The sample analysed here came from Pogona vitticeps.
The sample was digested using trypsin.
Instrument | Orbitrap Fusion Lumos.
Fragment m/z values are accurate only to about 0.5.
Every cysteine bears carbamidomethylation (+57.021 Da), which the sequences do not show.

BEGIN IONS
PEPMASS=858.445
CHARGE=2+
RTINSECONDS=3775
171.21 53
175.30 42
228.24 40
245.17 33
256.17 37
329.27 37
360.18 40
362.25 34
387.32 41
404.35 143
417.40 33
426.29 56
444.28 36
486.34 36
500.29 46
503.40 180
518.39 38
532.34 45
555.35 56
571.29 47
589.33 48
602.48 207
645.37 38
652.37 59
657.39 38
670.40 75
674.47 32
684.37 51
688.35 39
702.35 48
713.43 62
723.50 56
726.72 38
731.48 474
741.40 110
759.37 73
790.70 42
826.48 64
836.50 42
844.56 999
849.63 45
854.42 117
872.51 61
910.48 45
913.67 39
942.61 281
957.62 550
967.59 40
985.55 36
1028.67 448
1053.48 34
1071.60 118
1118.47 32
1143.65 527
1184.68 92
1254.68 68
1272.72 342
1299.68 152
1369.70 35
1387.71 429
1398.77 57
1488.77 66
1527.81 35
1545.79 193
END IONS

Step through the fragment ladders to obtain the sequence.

The neutral mass is 1714.875 Da for the 2+ precursor at m/z 858.445.

y series from the C-terminal end, starting value H2O + H+ (19.018):
y1 175.30: +156.28 = R
y3 404.35: +229.05 = tentatively D + N, or K/Q + T, order unknown
y4 503.40: +99.05 = V
y5 602.48: +99.08 = V
y6 731.48: +129.00 = E
y7 844.56: +113.08 = L/I
y8 957.62: +113.06 = L/I
y9 1028.67: +71.05 = A
y10 1143.65: +114.98 = D
y11 1272.72: +129.07 = E
y12 1387.71: +114.99 = D
y13 1488.77: +101.06 = T
y14 1545.79: +57.02 = G
From the last y ion up to MH+: 170.09 = tentatively A + V, or G + L/I, order unknown

Starting from a proton (1.007), the b series reads from the N-terminus:
b2 171.21: +170.20 = tentatively A + V, or G + L/I, order unknown
b3 228.24: +57.03 = G
b4 329.27: +101.03 = T
b5 444.28: +115.01 = D
b7 688.35: +244.07 = tentatively D + E, or F + P, or L/I + M, or M(+15.99) + P, order unknown
b8 759.37: +71.02 = A
b9 872.51: +113.14 = L/I
b10 985.55: +113.04 = L/I

So far the sequence reads <gap 170.20>GTDEDALLEVV<gap 229.05>R, with masses in place of the unread parts. Leu and Ile weigh the same, so both are written L.

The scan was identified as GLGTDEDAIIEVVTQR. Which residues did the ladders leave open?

GL weighs 170.106, for the gap of 170.20.
TQ weighs 229.106, for the gap of 229.05.
Calculated mass 1714.874 Da; observed 1714.875 Da.

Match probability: 0.99
Fragment matches:
m/z 844.56: y7
m/z 957.62: y8
m/z 1143.65: y10
m/z 731.48: y6
m/z 1028.67: y9
m/z 1387.71: y12
m/z 1272.72: y11
m/z 602.48: y5
m/z 1545.79: y14
m/z 503.40: y4
m/z 404.35: y3
m/z 854.42: b9-H2O
m/z 741.40: b8-H2O
m/z 670.40: b7-H2O
m/z 759.37: b8
m/z 1254.68: y11-H2O
m/z 1488.77: y13
m/z 826.48: y7-H2O
m/z 713.43: y6-H2O
m/z 872.51: b9
m/z 555.35: b6-H2O
m/z 426.29: b5-H2O
m/z 171.21: b2
m/z 849.63: prec-H2O 2+
m/z 175.30: y1
m/z 387.32: y3-NH3
m/z 967.59: b10-H2O
m/z 228.24: b3
m/z 688.35: b7
m/z 329.27: b4
m/z 444.28: b5
m/z 985.55: b10
m/z 486.34: y4-NH3
m/z 1369.70: y12-H2O
m/z 1527.81: y14-H2O